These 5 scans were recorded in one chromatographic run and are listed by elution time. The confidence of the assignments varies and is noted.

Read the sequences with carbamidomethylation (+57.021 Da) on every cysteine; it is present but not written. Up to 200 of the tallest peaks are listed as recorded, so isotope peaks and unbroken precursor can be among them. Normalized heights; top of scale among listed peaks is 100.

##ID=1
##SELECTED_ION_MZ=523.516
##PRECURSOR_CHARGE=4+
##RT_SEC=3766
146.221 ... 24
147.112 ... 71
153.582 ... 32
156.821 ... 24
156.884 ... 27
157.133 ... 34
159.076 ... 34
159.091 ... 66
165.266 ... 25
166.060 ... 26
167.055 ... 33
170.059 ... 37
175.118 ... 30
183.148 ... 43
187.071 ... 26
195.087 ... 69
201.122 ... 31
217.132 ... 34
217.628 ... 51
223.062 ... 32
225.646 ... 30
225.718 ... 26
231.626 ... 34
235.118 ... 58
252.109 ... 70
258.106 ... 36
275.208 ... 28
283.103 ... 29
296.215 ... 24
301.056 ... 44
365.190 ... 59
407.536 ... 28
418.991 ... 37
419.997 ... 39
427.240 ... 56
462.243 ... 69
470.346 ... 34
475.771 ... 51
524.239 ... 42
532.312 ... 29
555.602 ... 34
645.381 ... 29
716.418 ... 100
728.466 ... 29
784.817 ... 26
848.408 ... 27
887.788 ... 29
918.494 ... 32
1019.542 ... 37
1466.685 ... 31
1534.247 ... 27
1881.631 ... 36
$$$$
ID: GHGIPFQGNYTSWLEQKK picked at isotope +1
Estimated probability: 0.99
Runners-up: none found
Labelled peaks:
y1 147.112
imm. W 159.091
b2 195.087
b5++ 231.626
b3 252.109
y2 275.208
b4 365.190
b5 462.243
y4 532.312
y5 645.381
y7 918.494
y8 1019.542

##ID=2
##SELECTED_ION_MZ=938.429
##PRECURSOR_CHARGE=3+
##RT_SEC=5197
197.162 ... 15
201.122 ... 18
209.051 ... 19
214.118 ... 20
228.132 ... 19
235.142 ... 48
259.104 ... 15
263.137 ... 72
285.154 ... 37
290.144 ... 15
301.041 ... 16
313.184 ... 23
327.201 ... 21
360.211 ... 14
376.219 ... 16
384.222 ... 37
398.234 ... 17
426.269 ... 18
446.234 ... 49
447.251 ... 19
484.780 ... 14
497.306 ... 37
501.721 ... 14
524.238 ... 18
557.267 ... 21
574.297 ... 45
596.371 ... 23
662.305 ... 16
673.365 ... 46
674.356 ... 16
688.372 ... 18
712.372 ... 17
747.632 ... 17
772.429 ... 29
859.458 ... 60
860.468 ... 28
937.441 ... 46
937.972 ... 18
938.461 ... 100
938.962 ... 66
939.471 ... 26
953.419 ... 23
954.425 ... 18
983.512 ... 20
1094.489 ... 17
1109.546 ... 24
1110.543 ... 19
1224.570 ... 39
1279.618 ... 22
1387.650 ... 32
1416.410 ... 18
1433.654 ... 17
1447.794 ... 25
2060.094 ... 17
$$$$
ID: YVIAMGSCATSGNIYDSYSVVQGVDR picked at isotope +1
Estimated probability: 0.80
Runners-up: YVIAMGSCATSGN(deam)IYDSYSVVQGVDR (prob. 0.20)
The extra dalton could be deamidation or an isotope peak.
Labelled peaks (top candidate):
int(NI) 228.132
a2 235.142
int(SGN) 259.104
b2 263.137
int(GNI) 285.154
y2 290.144
int(VVQ) 327.201
b3 376.219
int(VVQG) 384.222
y4 446.234
b4 447.251
y5-NH3 557.267
y5 574.297
y6 673.365
y7 772.429
y8 859.458
y8 isotope 860.468
b9 953.419
b9 isotope 954.425
y10 1109.546
y10 isotope 1110.543
y11 1224.570
y12 1387.650

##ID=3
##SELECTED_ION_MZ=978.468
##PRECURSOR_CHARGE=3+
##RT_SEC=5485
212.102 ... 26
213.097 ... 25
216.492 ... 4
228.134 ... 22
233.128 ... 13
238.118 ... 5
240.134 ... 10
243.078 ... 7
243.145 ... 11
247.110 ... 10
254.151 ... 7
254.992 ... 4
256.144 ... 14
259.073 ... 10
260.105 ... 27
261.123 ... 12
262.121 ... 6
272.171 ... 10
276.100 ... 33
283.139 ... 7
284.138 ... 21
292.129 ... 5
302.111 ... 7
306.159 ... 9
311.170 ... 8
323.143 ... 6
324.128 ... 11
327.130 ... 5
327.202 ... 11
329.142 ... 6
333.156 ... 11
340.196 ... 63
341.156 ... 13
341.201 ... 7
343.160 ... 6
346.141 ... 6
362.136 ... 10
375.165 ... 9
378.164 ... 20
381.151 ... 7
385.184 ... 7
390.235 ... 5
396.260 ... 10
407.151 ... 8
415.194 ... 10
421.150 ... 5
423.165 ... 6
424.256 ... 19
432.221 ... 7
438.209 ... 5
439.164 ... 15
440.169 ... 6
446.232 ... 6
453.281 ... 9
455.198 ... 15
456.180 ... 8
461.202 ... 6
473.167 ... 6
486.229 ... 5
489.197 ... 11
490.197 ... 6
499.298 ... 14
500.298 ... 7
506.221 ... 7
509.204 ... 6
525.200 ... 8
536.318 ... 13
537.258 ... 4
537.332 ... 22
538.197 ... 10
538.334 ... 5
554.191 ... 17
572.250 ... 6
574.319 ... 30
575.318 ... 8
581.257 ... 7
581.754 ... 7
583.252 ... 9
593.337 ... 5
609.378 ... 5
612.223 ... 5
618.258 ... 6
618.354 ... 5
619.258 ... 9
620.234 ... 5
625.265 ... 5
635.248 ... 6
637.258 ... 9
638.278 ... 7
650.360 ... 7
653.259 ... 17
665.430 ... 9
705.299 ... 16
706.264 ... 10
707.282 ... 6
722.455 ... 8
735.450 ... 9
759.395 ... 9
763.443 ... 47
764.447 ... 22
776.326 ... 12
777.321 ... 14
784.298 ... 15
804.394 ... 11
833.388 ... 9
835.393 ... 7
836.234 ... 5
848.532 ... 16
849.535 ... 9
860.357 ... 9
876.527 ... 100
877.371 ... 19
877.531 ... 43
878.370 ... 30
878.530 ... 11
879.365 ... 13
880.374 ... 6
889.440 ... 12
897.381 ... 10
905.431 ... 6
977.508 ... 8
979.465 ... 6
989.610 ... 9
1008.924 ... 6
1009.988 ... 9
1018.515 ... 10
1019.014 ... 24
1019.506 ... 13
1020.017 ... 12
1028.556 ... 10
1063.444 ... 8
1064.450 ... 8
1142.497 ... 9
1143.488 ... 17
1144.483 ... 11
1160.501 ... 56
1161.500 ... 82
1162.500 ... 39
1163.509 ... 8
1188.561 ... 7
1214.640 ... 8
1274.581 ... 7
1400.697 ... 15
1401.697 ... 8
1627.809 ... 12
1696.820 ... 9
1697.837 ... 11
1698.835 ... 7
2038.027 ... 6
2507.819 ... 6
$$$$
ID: no confident match

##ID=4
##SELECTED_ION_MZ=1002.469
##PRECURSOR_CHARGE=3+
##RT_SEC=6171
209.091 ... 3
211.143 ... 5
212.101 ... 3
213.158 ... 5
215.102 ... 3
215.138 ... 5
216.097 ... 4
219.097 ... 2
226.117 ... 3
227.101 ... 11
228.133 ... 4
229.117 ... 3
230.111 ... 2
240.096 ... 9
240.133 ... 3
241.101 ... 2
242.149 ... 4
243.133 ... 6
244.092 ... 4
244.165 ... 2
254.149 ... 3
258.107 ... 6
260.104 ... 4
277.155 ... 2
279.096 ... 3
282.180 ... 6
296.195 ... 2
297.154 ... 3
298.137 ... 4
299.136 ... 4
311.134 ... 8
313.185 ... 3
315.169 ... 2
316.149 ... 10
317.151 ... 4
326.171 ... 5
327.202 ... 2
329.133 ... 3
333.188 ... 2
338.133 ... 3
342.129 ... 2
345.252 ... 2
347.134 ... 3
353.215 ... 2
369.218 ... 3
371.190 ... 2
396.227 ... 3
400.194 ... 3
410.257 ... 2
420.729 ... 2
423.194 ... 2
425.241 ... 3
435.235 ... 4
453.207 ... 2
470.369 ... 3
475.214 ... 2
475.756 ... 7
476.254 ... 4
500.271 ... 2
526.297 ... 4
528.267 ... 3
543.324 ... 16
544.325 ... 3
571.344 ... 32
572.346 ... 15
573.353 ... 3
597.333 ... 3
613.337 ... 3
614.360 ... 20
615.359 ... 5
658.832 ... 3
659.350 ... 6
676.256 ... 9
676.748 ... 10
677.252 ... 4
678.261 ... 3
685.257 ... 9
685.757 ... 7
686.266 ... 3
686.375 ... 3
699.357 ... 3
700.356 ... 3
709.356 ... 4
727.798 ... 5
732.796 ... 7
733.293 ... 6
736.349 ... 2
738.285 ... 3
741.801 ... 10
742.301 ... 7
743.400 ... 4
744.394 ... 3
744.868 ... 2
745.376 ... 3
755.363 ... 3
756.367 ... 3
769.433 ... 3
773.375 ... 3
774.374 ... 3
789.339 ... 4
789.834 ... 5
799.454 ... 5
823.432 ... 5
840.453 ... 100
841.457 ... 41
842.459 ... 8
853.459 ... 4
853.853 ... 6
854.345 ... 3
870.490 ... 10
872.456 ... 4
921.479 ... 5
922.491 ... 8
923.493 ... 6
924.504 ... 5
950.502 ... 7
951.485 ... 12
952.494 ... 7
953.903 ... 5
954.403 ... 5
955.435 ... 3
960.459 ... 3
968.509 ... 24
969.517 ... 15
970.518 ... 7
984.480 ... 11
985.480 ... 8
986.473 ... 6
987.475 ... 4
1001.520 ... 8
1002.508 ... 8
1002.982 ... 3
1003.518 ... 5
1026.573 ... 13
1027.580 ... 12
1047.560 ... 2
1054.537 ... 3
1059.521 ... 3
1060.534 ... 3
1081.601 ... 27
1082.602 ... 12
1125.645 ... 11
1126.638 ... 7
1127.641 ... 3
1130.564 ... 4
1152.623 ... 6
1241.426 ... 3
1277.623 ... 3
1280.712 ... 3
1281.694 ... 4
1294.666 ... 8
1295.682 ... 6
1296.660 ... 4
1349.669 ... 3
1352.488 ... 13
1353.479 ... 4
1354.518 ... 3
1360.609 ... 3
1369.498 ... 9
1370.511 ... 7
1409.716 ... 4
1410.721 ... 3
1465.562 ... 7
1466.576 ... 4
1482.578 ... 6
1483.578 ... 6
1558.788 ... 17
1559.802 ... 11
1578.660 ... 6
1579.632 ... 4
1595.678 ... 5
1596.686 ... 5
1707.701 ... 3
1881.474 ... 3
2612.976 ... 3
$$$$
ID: QSWDDGRDMYDLIEQAIQPEAPLSAR picked at isotope +1
Estimated probability: 0.85
Runners-up: another sequence or form (prob. 0.15)
Labelled peaks:
int(PE-H2O) 209.091
int(PL) 211.143
int(IE-CO) 215.138
b2 216.097
int(QP) 226.117
int(PE) 227.101
int(DL) 229.117
int(EQ-CO) 230.111
int(EQ-H2O) 240.096
int(EQ-H2O) isotope 241.101
int(IQ) 242.149
int(IE) 243.133
int(EQ) 258.107
int(YD) 279.096
int(APL) 282.180
int(PEA) 298.137
int(QAI) 313.185
y3 333.188
int(IEQ) 371.190
y8++ 420.729
y9-H2O++ 475.756
y9-H2O++ isotope 476.254
y5-NH3 526.297
y5 543.324
y5 isotope 544.325
y6-NH3 597.333
y6 614.360
y6 isotope 615.359
b11-H2O++ 676.256
b11-NH3++ 676.748
b11-NH3++ isotope 677.252
b11++ 685.257
b11++ isotope 685.757
b12-H2O++ 732.796
b12-H2O++ isotope 733.293
b12++ 741.801
b12++ isotope 742.301
y7 743.400
b13-H2O++ 789.339
b13-NH3++ 789.834
y8-NH3 823.432
y8 840.453
y8 isotope 841.457
y8 2nd isotope 842.459
b14-H2O++ 853.853
b14-NH3++ 854.345
y9-H2O 950.502
y9-NH3 951.485
y9-NH3 isotope 952.494
b16-NH3++ 953.903
b16-NH3++ isotope 954.403
y9 968.509
y9 isotope 969.517
y9 2nd isotope 970.518
y10 1081.601
y10 isotope 1082.602
y11 1152.623
y12 1280.712
b11-NH3 1352.488
b11 1369.498
b11 isotope 1370.511
y13 1409.716
y13 isotope 1410.721
b12-NH3 1465.562
b12-NH3 isotope 1466.576
b12 1482.578
b12 isotope 1483.578
b13-NH3 1578.660
b13 1595.678
b13 isotope 1596.686
b14-NH3 1707.701

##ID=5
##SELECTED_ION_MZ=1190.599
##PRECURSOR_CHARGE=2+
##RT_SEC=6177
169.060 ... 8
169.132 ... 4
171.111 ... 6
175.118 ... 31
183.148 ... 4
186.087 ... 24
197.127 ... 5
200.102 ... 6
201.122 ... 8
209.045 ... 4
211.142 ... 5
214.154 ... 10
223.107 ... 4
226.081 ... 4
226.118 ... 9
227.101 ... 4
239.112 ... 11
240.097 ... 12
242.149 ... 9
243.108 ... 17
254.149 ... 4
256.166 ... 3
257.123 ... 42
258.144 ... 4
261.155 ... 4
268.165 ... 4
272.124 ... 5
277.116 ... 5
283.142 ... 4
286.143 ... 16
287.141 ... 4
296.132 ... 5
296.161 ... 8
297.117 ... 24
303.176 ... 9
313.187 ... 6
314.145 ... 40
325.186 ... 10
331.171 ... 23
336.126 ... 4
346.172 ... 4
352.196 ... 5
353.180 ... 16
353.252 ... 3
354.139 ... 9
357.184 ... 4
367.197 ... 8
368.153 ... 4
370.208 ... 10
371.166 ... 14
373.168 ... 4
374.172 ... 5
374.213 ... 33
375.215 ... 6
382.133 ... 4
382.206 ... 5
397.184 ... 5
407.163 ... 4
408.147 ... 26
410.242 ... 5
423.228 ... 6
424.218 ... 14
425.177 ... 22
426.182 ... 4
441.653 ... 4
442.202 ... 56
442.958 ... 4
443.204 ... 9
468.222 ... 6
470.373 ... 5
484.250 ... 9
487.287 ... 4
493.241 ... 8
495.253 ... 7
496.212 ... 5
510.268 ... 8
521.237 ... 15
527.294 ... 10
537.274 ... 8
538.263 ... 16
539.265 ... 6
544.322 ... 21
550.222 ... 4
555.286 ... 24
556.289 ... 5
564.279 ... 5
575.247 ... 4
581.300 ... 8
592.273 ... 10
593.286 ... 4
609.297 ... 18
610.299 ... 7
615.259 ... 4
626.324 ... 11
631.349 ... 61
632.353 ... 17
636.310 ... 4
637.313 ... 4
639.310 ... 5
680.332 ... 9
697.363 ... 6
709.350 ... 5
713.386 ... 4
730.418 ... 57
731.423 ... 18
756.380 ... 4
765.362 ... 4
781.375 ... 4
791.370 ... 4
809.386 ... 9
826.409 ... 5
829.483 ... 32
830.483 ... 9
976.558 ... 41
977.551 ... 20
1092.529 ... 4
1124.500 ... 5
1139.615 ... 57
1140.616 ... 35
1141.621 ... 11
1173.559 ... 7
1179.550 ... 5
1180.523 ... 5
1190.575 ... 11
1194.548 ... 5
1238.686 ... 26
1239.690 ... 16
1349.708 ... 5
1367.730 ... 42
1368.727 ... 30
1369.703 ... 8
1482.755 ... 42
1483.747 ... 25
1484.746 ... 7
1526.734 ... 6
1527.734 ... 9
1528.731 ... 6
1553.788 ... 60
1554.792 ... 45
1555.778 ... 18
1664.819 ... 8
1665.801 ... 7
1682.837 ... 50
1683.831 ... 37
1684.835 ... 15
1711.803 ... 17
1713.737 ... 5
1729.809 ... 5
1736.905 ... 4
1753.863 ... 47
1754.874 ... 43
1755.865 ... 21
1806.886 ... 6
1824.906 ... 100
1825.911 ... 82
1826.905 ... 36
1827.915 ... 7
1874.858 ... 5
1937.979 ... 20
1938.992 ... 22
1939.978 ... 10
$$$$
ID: ANQQIAAEADEVYFVVSGLAQR picked at isotope +1
Estimated probability: 0.99
Runners-up: none found
Labelled peaks:
b2-NH3 169.060
int(GL) 171.111
y1 175.118
b2 186.087
int(AQ) 200.102
int(QI-CO) 214.154
int(QI) 242.149
int(NQ) 243.108
int(IAA) 256.166
int(QQ) 257.123
int(SGL) 258.144
int(AAE) 272.124
b3-H2O 296.132
b3-NH3 297.117
y2 303.176
int(QIA) 313.187
b3 314.145
y3-NH3 357.184
int(QQI) 370.208
int(NQQ) 371.166
y3 374.213
y3 isotope 375.215
b4-NH3 425.177
b4-NH3 isotope 426.182
b4 442.202
b4 isotope 443.204
int(NQQI) 484.250
y5-NH3 527.294
b5-H2O 537.274
b5-NH3 538.263
b5-NH3 isotope 539.265
y5 544.322
b5 555.286
b5 isotope 556.289
b6-NH3 609.297
b6-NH3 isotope 610.299
b6 626.324
y6 631.349
y6 isotope 632.353
b7-NH3 680.332
b7 697.363
y7-NH3 713.386
y7 730.418
y7 isotope 731.423
b8 826.409
y8 829.483
y8 isotope 830.483
y9 976.558
y10 1139.615
y10 isotope 1140.616
y10 2nd isotope 1141.621
y11 1238.686
y11 isotope 1239.690
y12-H2O 1349.708
y12 1367.730
y12 isotope 1368.727
y13 1482.755
y13 isotope 1483.747
y13 2nd isotope 1484.746
y14 1553.788
y14 isotope 1554.792
y15-H2O 1664.819
y15-NH3 1665.801
y15 1682.837
y15 isotope 1683.831
y15 2nd isotope 1684.835
y16 1753.863
y16 isotope 1754.874
y16 2nd isotope 1755.865
y17-H2O 1806.886
y17 1824.906
y17 isotope 1825.911
y17 2nd isotope 1826.905
y17 3rd isotope 1827.915
y18 1937.979
y18 isotope 1938.992

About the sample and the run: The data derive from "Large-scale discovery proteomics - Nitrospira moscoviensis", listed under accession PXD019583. Organism(s): Nitrospira moscoviensis. Recorded for this sample: run type: fraction series; strain: M-1; genome: NZ_CP011801.1; material: cells; medium: NOB mineral salts medium with nitrite; setting: membrane bioreactor, steady state; extract: soluble protein fraction, high pH reversed-phase fractionated; fraction: high pH fraction 6. Proteins were proteolysed with trypsin. The measurements were made on Q Exactive.